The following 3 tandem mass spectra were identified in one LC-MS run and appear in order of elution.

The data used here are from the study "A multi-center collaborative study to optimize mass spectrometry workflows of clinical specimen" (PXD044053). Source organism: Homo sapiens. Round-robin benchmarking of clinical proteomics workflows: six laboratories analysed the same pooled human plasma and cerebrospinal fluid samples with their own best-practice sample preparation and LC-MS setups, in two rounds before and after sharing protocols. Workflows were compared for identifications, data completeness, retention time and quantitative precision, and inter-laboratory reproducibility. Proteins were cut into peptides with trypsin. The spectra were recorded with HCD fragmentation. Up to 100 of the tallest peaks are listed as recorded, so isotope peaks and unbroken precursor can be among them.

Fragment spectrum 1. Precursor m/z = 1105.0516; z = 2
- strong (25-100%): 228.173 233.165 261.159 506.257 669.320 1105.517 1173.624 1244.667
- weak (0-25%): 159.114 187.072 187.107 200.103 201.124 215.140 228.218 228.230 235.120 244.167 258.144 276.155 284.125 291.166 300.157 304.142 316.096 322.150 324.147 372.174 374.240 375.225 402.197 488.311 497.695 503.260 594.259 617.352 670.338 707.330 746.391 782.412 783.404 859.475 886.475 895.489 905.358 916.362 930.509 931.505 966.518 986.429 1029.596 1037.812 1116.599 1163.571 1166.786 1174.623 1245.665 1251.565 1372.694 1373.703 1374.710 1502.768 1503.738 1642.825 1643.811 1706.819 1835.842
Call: FIIEGM[Oxidation]EEAGSVALEELVEK
Estimated confidence: very strong
Intensity explained: 48% | Species: Homo sapiens
Interpreted peaks: 159.114 internal SV-CO; 187.072 internal EG; 187.107 internal SV; 233.165 a2; 258.144 y2-H2O; 261.159 b2; 276.155 y2; 300.157 internal IEG; 372.174 internal LEE; 374.240 b3; 375.225 y3; 488.311 y4; 617.352 y5; 707.330 b6; 746.391 y6; 859.475 y7; 930.509 y8; 931.505 y8 13C; 1029.596 y9; 1116.599 y10; 1173.624 y11; 1174.623 y11 13C; 1244.667 y12; 1245.665 y12 13C; 1373.703 y13; 1374.710 y13 13C; 1502.768 y14; 1706.819 y16; 1835.842 y17

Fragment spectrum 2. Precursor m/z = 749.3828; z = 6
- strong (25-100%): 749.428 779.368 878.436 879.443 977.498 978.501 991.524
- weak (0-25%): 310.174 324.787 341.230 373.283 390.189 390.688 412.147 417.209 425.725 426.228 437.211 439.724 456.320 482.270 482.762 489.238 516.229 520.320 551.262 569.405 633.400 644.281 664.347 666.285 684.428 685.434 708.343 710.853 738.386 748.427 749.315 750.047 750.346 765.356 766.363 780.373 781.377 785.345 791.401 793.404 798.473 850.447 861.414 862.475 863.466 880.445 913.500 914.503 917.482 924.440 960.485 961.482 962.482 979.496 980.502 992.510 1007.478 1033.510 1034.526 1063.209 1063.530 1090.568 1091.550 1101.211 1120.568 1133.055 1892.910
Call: LGEHNIDVLEGNEQFINAAKIITHPNFNGNTLDNDIM[Oxidation]LIK
Estimated confidence: strong
Intensity explained: 65% | Species: Sus scrofa
Interpreted peaks: 373.283 y3; 390.189 b7²⁺; 390.688 b7²⁺ 13C; 437.211 b4; 439.724 b8²⁺; 456.320 y4-CH4SO; 489.238 internal DIM[Oxidation]L; 520.320 y4; 551.262 b5; 569.405 y5-CH4SO; 633.400 y5; 644.281 internal PNFNGN; 664.347 b6; 684.428 y6-CH4SO; 710.853 b13²⁺; 779.368 b7; 780.373 b7 13C; 781.377 b7 13C2; 798.473 y7-CH4SO; 850.447 a8; 861.414 b8-NH3; 862.475 y7; 878.436 b8; 879.443 b8 13C; 880.445 b8 13C2; 913.500 y8-CH4SO; 914.503 y8-CH4SO 13C; 960.485 y8-NH3; 961.482 y8-NH3 13C; 962.482 y8-NH3 13C2; 977.498 y8; 978.501 y8 13C; 979.496 y8 13C2; 980.502 y8 13C3; 991.524 b9; 1090.568 y9; 1120.568 b10

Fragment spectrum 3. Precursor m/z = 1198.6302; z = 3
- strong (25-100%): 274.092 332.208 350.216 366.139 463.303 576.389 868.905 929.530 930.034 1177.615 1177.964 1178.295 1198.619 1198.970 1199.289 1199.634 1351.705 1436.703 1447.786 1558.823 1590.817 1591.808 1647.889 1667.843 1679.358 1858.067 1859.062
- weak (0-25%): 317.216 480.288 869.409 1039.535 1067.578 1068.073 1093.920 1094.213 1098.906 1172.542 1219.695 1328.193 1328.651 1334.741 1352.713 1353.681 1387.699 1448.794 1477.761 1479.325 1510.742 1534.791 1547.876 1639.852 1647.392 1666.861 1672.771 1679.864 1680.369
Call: HVIILM[Oxidation]TDGLHNM[Oxidation]GGDPITVIDEIRDLLYIGK
Estimated confidence: strong
Intensity explained: 40% | Species: Homo sapiens
Interpreted peaks: 317.216 y3; 332.208 b3-H2O; 350.216 b3; 463.303 b4; 480.288 y4; 576.389 b5; 868.905 b16²⁺; 869.409 b16²⁺ 13C; 929.530 y16²⁺; 930.034 y16²⁺ 13C; 1198.619 precursor³⁺; 1219.695 y10; 1328.193 y24²⁺; 1334.741 y11; 1447.786 y12; 1448.794 y12 13C; 1679.358 y30²⁺; 1679.864 y30²⁺ 13C; 1680.369 y30²⁺ 13C2; 1858.067 y16; 1859.062 y16 13C